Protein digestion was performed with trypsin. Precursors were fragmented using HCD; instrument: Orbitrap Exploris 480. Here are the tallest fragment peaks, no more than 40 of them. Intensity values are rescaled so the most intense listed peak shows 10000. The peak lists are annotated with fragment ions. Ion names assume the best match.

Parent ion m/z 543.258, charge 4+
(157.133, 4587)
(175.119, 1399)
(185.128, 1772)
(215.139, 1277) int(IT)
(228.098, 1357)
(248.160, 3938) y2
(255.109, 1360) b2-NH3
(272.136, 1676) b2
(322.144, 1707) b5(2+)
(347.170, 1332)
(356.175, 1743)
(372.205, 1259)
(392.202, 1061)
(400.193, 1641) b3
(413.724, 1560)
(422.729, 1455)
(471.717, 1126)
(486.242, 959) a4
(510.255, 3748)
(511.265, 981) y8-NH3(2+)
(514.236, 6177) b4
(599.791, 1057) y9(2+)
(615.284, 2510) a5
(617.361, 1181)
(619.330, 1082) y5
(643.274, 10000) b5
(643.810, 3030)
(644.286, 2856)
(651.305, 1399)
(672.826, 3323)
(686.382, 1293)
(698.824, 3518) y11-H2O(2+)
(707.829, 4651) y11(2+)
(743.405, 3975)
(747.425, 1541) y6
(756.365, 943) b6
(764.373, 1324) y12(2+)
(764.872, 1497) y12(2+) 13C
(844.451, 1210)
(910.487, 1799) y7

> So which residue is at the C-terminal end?
Lysine, i.e. K.

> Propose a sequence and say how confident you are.
DRQNELESC[+57.0215]QYKEEITK (99%)

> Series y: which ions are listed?
y2, y5, y6, y7, y9, y11 and y12.

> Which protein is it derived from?
60 kDa neurofilament protein (Q01240, Doryteuthis pealeii), residues 393 to 409 (other genes whose proteins hold it: 2).

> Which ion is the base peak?
m/z 643.274 = b5; the first 5 residues (DRQNE), charge 1+.